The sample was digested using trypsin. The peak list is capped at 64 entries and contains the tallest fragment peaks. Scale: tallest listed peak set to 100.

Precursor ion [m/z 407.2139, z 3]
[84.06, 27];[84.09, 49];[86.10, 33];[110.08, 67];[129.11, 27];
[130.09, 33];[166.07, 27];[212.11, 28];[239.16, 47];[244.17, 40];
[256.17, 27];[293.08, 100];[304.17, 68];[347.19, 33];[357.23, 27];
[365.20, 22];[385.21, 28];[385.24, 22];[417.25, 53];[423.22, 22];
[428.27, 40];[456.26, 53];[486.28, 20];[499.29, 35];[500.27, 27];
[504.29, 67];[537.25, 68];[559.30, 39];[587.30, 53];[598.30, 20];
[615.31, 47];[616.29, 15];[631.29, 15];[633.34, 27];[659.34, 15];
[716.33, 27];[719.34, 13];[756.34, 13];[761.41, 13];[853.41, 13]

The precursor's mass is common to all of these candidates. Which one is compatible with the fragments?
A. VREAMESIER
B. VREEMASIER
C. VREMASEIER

A, namely VREAMESIER. A count of matched b and y ions gives 8 for A, 6 for B and 5 for C.

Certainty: 99%
Assigned peaks:
* 129.11 = immonium R
* 256.17 = b2
* 304.17 = y2
* 357.23 = a3
* 385.21 = b3
* 417.25 = y3
* 456.26 = b4
* 504.29 = y4
* 587.30 = b5
* 615.31 = y5-H2O
* 616.29 = y5-NH3
* 716.33 = b6